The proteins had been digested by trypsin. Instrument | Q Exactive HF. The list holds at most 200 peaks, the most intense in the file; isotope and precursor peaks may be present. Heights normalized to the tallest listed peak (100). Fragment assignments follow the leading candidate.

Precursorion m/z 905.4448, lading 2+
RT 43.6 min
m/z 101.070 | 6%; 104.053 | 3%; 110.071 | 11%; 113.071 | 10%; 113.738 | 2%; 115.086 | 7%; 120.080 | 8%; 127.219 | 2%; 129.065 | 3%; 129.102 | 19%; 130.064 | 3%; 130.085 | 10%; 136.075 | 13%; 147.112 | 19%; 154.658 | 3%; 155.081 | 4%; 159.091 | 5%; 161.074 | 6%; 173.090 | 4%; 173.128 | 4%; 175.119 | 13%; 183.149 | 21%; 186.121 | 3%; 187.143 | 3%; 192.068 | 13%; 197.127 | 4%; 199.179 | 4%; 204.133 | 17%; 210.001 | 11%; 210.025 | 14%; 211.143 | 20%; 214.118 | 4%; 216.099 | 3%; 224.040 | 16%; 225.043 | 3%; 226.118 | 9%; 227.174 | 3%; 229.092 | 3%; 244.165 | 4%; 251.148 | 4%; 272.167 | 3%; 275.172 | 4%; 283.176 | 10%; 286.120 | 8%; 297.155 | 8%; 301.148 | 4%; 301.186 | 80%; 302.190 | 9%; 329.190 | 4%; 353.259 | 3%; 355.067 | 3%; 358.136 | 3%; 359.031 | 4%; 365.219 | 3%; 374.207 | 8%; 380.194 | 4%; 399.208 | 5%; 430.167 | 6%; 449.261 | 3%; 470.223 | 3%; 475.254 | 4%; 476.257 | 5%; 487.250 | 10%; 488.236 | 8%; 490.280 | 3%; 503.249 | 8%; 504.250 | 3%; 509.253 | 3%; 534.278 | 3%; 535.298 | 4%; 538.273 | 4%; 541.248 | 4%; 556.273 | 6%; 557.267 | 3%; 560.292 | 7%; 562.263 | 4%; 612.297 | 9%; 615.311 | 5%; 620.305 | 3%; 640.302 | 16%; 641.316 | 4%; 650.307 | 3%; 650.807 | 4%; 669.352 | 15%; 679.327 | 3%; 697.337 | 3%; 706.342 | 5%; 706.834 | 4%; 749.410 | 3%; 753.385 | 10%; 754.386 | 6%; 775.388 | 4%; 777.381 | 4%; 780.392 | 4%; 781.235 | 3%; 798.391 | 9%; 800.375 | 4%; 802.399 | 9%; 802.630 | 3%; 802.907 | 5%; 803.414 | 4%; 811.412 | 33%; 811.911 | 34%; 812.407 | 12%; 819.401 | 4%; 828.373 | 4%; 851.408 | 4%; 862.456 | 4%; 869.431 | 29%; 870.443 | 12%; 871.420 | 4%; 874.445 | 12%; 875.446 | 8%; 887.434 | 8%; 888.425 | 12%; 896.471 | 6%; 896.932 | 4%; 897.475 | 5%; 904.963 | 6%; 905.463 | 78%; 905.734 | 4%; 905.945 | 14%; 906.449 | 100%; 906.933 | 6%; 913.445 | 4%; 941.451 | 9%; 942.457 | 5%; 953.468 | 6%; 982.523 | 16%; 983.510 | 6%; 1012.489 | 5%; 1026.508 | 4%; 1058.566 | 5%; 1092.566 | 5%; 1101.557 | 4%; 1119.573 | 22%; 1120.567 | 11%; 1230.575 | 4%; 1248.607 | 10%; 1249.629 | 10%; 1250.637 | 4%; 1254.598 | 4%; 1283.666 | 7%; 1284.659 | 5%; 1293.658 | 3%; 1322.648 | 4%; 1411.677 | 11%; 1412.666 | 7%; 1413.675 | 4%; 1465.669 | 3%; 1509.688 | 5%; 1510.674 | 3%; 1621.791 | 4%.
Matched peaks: imm M at 104.053 | imm H at 110.071 | y1-H2O at 129.102 | y1-NH3 at 130.085 | imm Y at 136.075 | y1 at 147.112 | int PG at 155.081 | a2 at 161.074 | int PL-CO at 183.149 | y2-H2O at 186.121 | y2 at 204.133 | int PL at 211.143 | int HI at 251.148 | y3-H2O at 283.176 | b3 at 286.120 | y3 at 301.186 | y3 13C at 302.190 | int PLY at 374.207 | int EHI at 380.194 | b4 at 399.208 | int YEH at 430.167 | int PLYE at 503.249 | int PLYE 13C at 504.250 | y6 at 556.273 | y11++ at 560.292 | b5 at 562.263 | int PLYEH at 640.302 | y7 at 669.352 | y13-H2O++ at 697.337 | y13++ at 706.342 | int PLYEHI at 753.385 | int PLYEHI 13C at 754.386 | y8-H2O at 780.392 | y8 at 798.391 | a7 at 800.375 | y15-H2O++ at 802.399 | y15-H2O++ 13C at 802.907 | y15-H2O++ 13C2 at 803.414 | y15++ at 811.412 | y15++ 13C at 811.911 | y15++ 13C2 at 812.407 | b7 at 828.373 | y9-H2O at 851.408 | y9 at 869.431 | precursor-NH3++ at 896.932 | b8 at 941.451 | b8 13C at 942.457 | y10 at 982.523 | b9 at 1012.489 | y11-H2O at 1101.557 | y11 at 1119.573 | y12 at 1248.607 | b11 at 1254.598 | y13 at 1411.677 | b14 at 1509.688 | y15 at 1621.791
Call: GMPLYEHIAELN[-17.0265]GTPGK
ID confidence: 70%
Observed mass: 1808.875 Da